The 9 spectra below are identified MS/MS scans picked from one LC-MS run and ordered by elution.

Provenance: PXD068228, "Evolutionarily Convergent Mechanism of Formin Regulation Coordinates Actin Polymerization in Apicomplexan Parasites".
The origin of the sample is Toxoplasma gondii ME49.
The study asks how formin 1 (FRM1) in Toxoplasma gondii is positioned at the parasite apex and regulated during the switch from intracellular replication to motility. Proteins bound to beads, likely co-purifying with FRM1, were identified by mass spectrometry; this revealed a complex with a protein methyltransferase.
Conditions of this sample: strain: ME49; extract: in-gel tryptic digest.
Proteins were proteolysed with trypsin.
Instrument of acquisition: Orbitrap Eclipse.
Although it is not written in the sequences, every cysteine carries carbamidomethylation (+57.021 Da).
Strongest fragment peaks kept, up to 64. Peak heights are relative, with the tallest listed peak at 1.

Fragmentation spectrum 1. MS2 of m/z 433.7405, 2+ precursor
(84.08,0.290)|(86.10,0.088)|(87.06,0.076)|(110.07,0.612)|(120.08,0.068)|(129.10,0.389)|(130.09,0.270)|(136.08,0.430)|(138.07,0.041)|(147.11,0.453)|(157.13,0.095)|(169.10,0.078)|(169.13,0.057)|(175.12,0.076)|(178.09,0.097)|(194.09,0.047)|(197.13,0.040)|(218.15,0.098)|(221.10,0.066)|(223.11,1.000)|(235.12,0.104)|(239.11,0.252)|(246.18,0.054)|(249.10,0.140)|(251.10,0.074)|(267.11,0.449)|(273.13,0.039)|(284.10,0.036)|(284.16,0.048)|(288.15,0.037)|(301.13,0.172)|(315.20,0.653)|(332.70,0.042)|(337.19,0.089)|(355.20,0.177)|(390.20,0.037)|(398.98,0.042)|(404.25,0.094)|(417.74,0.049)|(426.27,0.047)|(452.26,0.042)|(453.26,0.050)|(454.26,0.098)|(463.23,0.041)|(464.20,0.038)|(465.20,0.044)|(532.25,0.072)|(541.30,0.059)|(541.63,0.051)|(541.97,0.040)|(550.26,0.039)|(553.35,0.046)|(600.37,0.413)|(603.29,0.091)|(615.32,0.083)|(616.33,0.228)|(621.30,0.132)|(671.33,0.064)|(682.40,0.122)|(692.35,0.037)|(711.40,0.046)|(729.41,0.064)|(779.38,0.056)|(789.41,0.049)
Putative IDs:
1. HEPVSAVK [99%]
Chemical formula: C38H63N11O12
Explained peaks:
| m/z | ion |
|---|---|
| 147.11 | y1 |
| 246.18 | y2 |
| 404.25 | y4 |
| 600.37 | y6 |
| 729.41 | y7 |
| 267.11 | b2 |
| 463.23 | b4 |
| 550.26 | b5 |
| 621.30 | b6 |
| 129.10 | y1-H2O |
| 130.09 | y1-NH3 |
| 711.40 | y7-H2O |
| 249.10 | b2-H2O |
| 532.25 | b5-H2O |
| 603.29 | b6-H2O |
| 239.11 | a2 |
| 284.16 | internal PVS |
| 355.20 | internal PVSA |
| 454.26 | internal PVSAV |
| 84.08 | immonium K-NH3 |
| 110.07 | immonium H |

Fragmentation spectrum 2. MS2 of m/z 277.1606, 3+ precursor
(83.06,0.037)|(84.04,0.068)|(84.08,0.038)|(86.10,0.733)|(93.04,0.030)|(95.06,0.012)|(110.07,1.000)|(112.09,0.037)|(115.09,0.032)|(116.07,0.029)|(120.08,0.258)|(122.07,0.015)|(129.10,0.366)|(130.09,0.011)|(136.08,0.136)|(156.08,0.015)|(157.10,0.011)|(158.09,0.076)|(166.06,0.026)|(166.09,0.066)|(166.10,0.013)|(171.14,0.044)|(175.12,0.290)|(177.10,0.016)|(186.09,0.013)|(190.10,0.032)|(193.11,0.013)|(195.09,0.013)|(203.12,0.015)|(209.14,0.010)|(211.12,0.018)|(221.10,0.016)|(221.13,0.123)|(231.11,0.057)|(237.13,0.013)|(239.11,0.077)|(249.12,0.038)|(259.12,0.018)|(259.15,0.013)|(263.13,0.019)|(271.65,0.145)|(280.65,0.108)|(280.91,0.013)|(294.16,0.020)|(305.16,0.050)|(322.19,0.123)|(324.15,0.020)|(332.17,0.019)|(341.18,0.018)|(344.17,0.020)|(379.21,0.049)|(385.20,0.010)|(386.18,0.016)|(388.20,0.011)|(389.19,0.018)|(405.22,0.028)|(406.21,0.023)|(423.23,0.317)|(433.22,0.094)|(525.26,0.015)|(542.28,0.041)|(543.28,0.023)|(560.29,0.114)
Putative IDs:
1. IGVHTFR [95%]
Chemical formula: C38H60N12O9
Explained peaks:
| m/z | ion |
|---|---|
| 175.12 | y1 |
| 322.19 | y2 |
| 423.23 | y3 |
| 560.29 | y4 |
| 280.65 | y4^2 |
| 158.09 | y1-NH3 |
| 305.16 | y2-NH3 |
| 405.22 | y3-H2O |
| 406.21 | y3-NH3 |
| 203.12 | y3-H2O^2 |
| 542.28 | y4-H2O |
| 271.65 | y4-H2O^2 |
| 129.10 | internal GV-CO |
| 157.10 | internal GV |
| 209.14 | internal VH-CO |
| 211.12 | internal HT-CO |
| 221.10 | internal HT-H2O |
| 221.13 | internal TF-CO |
| 231.11 | internal TF-H2O |
| 237.13 | internal VH |
| 239.11 | internal HT |
| 249.12 | internal TF |
| 294.16 | internal GVH |
| 386.18 | internal HTF |
| 86.10 | immonium L/I |
| 110.07 | immonium H |
| 112.09 | immonium R-NH3 |
| 120.08 | immonium F |

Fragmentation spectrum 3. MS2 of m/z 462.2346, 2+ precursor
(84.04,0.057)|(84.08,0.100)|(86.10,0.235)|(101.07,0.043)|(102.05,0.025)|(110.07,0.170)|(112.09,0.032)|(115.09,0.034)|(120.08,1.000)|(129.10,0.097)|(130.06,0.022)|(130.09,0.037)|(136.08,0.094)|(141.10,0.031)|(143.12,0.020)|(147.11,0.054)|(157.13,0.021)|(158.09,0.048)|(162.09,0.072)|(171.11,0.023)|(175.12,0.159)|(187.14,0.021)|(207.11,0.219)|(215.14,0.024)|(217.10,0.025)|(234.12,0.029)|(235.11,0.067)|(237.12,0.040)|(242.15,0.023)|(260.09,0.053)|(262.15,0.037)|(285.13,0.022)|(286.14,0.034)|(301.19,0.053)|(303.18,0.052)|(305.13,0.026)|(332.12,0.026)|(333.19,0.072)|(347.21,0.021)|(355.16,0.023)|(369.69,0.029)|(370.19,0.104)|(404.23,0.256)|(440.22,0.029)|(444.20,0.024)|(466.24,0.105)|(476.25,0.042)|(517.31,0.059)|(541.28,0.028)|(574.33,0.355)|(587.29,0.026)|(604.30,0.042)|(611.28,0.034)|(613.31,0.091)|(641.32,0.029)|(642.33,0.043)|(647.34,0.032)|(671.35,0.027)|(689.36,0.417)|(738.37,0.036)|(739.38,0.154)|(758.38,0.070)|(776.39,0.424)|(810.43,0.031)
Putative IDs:
1. FSDGLAASR [99%]
Chemical formula: C39H62N12O14
Explained peaks:
| m/z | ion |
|---|---|
| 175.12 | y1 |
| 262.15 | y2 |
| 333.19 | y3 |
| 404.23 | y4 |
| 517.31 | y5 |
| 574.33 | y6 |
| 689.36 | y7 |
| 776.39 | y8 |
| 235.11 | b2 |
| 158.09 | y1-NH3 |
| 671.35 | y7-H2O |
| 758.38 | y8-H2O |
| 217.10 | b2-H2O |
| 332.12 | b3-H2O |
| 207.11 | a2 |
| 143.12 | internal GL-CO |
| 171.11 | internal GL |
| 242.15 | internal GLA |
| 260.09 | internal SDG |
| 86.10 | immonium L/I |
| 112.09 | immonium R-NH3 |
| 120.08 | immonium F |

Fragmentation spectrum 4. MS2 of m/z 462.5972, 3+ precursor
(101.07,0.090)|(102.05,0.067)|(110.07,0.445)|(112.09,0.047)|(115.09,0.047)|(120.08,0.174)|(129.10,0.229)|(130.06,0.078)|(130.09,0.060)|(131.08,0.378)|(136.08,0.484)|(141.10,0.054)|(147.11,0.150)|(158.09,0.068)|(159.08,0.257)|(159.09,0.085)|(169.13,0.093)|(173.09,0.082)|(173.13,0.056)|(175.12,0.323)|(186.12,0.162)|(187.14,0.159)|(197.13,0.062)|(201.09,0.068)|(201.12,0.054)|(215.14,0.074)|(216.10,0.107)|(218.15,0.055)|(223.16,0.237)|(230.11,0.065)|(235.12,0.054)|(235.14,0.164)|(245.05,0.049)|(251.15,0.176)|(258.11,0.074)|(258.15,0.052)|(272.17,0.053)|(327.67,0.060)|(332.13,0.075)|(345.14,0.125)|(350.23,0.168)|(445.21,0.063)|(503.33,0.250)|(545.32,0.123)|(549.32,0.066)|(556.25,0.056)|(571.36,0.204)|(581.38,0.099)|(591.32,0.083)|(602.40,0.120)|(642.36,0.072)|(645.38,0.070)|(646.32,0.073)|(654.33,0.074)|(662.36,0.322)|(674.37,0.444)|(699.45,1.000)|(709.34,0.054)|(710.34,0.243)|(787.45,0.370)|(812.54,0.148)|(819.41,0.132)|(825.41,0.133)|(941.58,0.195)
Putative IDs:
1. SAASQELPVSLRK [99%]
Chemical formula: C59H104N18O20
Explained peaks:
| m/z | ion |
|---|---|
| 147.11 | y1 |
| 503.33 | y4 |
| 602.40 | y5 |
| 699.45 | y6 |
| 350.23 | y6^2 |
| 812.54 | y7 |
| 941.58 | y8 |
| 159.08 | b2 |
| 230.11 | b3 |
| 129.10 | y1-H2O |
| 130.09 | y1-NH3 |
| 131.08 | a2 |
| 345.14 | internal SQE |
| 101.07 | immonium Q |
| 102.05 | immonium E |
| 112.09 | immonium R-NH3 |

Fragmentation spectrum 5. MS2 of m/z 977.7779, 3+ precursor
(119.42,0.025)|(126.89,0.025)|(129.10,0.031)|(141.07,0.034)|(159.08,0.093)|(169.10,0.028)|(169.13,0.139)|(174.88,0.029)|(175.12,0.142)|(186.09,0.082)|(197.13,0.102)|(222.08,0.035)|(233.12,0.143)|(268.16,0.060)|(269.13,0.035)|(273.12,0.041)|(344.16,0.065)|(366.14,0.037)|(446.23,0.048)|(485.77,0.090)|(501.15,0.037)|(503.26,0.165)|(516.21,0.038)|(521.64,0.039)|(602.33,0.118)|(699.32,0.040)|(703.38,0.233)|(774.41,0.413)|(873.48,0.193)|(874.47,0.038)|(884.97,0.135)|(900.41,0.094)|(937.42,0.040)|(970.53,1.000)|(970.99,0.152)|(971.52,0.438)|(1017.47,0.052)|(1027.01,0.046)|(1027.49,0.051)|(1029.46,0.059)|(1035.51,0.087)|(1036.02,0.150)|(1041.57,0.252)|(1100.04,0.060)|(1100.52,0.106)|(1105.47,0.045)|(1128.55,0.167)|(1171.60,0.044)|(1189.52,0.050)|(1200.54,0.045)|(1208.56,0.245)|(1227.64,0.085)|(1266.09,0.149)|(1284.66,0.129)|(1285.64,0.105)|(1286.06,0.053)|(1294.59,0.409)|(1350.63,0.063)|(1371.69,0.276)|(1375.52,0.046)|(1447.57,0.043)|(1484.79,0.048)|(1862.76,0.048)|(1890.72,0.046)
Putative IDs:
1. ASGQGDCGEEGDRQISGGEAPVATVGAAER [99%]
Chemical formula: C115H187N39O49S
Explained peaks:
| m/z | ion |
|---|---|
| 175.12 | y1 |
| 446.23 | y4 |
| 503.26 | y5 |
| 602.33 | y6 |
| 703.38 | y7 |
| 774.41 | y8 |
| 873.48 | y9 |
| 970.53 | y10 |
| 485.77 | y10^2 |
| 1041.57 | y11 |
| 1227.64 | y13 |
| 1284.66 | y14 |
| 1371.69 | y15 |
| 1484.79 | y16 |
| 884.97 | y18^2 |
| 970.99 | y20^2 |
| 1035.51 | y21^2 |
| 1100.04 | y22^2 |
| 1128.55 | y23^2 |
| 1208.56 | y24^2 |
| 1266.09 | y25^2 |
| 1294.59 | y26^2 |
| 159.08 | b2 |
| 344.16 | b4 |
| 516.21 | b6 |
| 1447.57 | b14 |
| 1027.01 | y21-NH3^2 |
| 1286.06 | y26-NH3^2 |
| 141.07 | b2-H2O |
| 169.10 | internal AP |
| 169.13 | internal PV-CO |
| 186.09 | internal GQ |
| 197.13 | internal PV |
| 268.16 | internal APV |
| 273.12 | internal SGQ |
| 1036.02 | y21^2 13C |

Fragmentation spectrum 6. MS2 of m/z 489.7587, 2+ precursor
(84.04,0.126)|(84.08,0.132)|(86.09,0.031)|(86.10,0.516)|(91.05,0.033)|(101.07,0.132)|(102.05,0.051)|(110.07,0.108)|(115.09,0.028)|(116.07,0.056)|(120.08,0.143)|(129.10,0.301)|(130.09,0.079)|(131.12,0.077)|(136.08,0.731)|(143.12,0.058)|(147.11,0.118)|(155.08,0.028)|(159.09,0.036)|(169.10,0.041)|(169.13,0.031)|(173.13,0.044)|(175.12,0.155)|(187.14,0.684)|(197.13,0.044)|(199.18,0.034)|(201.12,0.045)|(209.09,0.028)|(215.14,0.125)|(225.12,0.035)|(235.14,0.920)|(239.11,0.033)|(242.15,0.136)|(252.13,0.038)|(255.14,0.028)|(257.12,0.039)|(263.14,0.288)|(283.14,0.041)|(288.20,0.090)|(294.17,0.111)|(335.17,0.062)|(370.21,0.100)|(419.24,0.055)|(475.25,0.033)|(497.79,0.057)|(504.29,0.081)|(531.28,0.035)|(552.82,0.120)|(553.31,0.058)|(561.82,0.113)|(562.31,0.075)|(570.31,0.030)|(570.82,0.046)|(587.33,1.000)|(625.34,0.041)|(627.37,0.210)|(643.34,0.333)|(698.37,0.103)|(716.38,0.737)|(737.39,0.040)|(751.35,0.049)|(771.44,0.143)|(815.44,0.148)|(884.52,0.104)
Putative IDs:
1. YVEPAMLR [99%]
Chemical formula: C44H71N11O12S
Explained peaks:
| m/z | ion |
|---|---|
| 175.12 | y1 |
| 288.20 | y2 |
| 419.24 | y3 |
| 587.33 | y5 |
| 294.17 | y5^2 |
| 716.38 | y6 |
| 815.44 | y7 |
| 263.14 | b2 |
| 570.31 | y5-NH3 |
| 698.37 | y6-H2O |
| 235.14 | a2 |
| 169.10 | internal PA |
| 84.04 | immonium E-H2O |
| 86.10 | immonium L/I |
| 102.05 | immonium E |
| 136.08 | immonium Y |

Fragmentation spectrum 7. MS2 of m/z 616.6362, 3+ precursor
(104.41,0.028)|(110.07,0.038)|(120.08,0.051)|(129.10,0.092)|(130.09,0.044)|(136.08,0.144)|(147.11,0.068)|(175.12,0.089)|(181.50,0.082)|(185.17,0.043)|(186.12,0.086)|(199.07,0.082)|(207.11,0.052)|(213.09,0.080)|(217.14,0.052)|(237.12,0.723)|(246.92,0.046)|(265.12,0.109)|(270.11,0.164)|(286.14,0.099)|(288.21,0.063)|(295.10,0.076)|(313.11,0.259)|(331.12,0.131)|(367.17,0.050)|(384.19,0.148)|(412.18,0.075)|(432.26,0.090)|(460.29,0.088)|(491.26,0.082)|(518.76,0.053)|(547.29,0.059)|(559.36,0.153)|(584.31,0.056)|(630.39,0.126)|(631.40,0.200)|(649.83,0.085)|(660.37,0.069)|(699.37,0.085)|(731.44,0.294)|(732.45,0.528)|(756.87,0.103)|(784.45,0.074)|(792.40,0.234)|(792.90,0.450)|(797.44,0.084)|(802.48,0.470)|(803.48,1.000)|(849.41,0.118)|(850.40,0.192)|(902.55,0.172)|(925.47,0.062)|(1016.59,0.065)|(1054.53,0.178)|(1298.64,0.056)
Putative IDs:
1. TYADVMLEQHLDREK [99%]
Chemical formula: C79H126N22O27S
Explained peaks:
| m/z | ion |
|---|---|
| 147.11 | y1 |
| 432.26 | y3 |
| 547.29 | y4 |
| 660.37 | y5 |
| 797.44 | y6 |
| 925.47 | y7 |
| 1054.53 | y8 |
| 584.31 | y9^2 |
| 1298.64 | y10 |
| 649.83 | y10^2 |
| 699.37 | y11^2 |
| 756.87 | y12^2 |
| 792.40 | y13^2 |
| 265.12 | b2 |
| 129.10 | y1-H2O |
| 130.09 | y1-NH3 |
| 518.76 | y8-H2O^2 |
| 237.12 | a2 |
| 286.14 | internal ADV |
| 110.07 | immonium H |
| 136.08 | immonium Y |
Probably co-isolated: ESNVATAVTALR/2 at m/z 616.33, with y1 175.12, y2 288.21, b3 331.12, y4 460.29, y5 559.36, y6 630.39, y7 731.44, y8 802.48

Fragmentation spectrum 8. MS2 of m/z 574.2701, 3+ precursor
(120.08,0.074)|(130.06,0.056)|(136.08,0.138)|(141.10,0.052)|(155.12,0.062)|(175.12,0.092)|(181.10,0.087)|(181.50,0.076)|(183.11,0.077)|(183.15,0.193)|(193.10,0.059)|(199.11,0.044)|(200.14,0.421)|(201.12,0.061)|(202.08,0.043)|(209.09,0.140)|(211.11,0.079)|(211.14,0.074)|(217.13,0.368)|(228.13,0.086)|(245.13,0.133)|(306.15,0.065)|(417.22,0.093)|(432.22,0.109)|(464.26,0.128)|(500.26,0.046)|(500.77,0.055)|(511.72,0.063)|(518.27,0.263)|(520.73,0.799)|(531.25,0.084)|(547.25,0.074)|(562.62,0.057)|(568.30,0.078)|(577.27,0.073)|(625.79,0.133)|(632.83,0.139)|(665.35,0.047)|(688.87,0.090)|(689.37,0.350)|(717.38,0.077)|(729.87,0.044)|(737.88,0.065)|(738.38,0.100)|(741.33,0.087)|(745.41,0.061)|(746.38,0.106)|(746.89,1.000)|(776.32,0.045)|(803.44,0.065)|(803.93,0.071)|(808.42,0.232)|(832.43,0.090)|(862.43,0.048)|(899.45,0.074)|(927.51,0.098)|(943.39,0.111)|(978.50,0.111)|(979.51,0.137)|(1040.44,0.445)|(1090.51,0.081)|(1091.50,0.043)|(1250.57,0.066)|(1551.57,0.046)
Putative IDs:
1. EPPFPLPSDGHDGAER [99%]
Chemical formula: C75H109N21O26
Explained peaks:
| m/z | ion |
|---|---|
| 175.12 | y1 |
| 432.22 | y4 |
| 547.25 | y5 |
| 741.33 | y7 |
| 943.39 | y9 |
| 1040.44 | y10 |
| 520.73 | y10^2 |
| 577.27 | y11^2 |
| 1250.57 | y12 |
| 625.79 | y12^2 |
| 531.25 | y15^3 |
| 511.72 | y10-H2O^2 |
| 209.09 | b2-H2O |
| 306.15 | b3-H2O |
| 199.11 | a2 |
| 120.08 | immonium F |

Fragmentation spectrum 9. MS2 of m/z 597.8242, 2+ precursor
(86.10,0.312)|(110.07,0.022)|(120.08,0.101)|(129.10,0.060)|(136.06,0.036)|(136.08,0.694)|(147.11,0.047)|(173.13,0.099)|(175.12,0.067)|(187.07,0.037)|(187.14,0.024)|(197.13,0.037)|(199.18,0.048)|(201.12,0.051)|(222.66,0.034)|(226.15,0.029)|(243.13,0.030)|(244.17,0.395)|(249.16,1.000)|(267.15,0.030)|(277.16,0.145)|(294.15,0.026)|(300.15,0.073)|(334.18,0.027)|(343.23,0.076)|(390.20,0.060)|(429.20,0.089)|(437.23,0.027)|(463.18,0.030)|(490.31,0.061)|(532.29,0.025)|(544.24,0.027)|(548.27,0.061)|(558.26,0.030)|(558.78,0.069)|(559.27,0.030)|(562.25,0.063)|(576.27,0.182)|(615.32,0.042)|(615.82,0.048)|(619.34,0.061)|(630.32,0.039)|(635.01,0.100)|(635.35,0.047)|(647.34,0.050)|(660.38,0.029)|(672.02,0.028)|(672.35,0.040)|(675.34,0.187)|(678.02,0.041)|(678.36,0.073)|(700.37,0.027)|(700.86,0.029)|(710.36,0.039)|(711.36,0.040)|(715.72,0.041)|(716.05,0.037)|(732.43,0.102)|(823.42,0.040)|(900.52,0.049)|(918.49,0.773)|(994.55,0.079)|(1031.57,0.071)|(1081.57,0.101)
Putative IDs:
1. YIGEIEFVPK [99%]
Chemical formula: C58H87N11O16
Explained peaks:
| m/z | ion |
|---|---|
| 147.11 | y1 |
| 244.17 | y2 |
| 343.23 | y3 |
| 490.31 | y4 |
| 732.43 | y6 |
| 918.49 | y8 |
| 1031.57 | y9 |
| 277.16 | b2 |
| 334.18 | b3 |
| 129.10 | y1-H2O |
| 226.15 | y2-H2O |
| 249.16 | a2 |
| 187.07 | internal GE |
| 197.13 | internal VP |
| 243.13 | internal EI |
| 300.15 | internal IGE |
| 390.20 | internal IEF |
| 429.20 | internal GEIE |
| 86.10 | immonium L/I |
| 120.08 | immonium F |
| 136.08 | immonium Y |